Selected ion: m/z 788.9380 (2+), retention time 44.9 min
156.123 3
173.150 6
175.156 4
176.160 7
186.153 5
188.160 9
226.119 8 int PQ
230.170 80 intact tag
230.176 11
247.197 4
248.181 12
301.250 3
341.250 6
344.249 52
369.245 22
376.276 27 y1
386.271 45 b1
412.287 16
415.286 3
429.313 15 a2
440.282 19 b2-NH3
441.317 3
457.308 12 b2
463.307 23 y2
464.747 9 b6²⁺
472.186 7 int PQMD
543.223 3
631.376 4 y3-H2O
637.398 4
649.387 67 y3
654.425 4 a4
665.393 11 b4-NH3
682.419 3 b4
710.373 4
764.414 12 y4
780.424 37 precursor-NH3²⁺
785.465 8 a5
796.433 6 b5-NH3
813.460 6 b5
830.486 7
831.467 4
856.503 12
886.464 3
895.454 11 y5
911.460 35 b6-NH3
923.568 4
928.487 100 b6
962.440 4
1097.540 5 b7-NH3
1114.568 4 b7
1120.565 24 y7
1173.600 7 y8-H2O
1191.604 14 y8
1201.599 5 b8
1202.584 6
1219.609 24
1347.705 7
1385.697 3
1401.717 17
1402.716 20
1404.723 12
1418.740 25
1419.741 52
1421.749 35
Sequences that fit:
1. [TMT6plex]-RAPQMDWSK[TMT6plex] (0.99)
PTMs: a TMT 6/10/11-plex tag on the N-terminus and a TMT 6/10/11-plex tag on K9 | Mass error: +1.1 ppm | Share of listed intensity explained: 59% | Cleavages seen: 7 of 8 | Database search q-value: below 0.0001 | Protein: Na(+)/H(+) exchange regulatory cofactor NHE-RF1 (NHERF1, O14745) | Organism: Homo sapiens | Measured neutral mass: 1575.861 Da | Order taken from the database: P3-Q4

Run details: Material from Homo sapiens was analysed. Sample conditions: run type: fraction series; material: cells; fraction: 6. Protein digestion was performed with trypsin. The instrument was Q Exactive HF, and the fragmentation method was HCD.